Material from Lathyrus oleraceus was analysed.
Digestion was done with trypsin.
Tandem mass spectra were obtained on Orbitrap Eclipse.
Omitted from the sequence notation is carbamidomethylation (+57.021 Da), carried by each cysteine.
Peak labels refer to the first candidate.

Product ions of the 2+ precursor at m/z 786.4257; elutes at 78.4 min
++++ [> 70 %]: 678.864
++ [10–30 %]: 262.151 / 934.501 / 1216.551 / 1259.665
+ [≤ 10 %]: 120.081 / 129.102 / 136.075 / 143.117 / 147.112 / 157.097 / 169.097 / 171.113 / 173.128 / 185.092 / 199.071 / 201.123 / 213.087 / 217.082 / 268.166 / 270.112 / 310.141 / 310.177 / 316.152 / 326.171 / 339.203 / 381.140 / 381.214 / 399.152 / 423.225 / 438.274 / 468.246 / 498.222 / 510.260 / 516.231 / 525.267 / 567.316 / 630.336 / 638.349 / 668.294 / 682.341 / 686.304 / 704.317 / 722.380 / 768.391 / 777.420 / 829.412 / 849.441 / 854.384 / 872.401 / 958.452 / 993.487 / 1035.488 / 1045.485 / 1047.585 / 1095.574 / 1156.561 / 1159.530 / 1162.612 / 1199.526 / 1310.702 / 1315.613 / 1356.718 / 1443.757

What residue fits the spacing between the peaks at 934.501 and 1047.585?
Peak-to-peak difference 113.084; matches leucine or isoleucine (L/I), residue mass 113.084.

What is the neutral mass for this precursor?
1570.837 Da = 2 × (m/z − 1.00728).

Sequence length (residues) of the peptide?
Length: 14 residues.

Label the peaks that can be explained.
262.151	y2
934.501	y8
1047.585	y9
1162.612	y10
1259.665	y11
630.336	y11++
1356.718	y12
678.864	y12++
1443.757	y13
722.380	y13++
525.267	b5
638.349	b6
1310.702	b12
777.420	p-H2O++
157.097	internal-SP-CO
185.092	internal-SP
213.087	internal-PD
310.141	internal-PPD
316.152	internal-LDS
326.171	internal-PDL
423.225	internal-PPDL
510.260	internal-PDLPS
120.081	imm(F)

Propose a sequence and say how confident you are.
KSPPDLPSFLLDSR, 0.99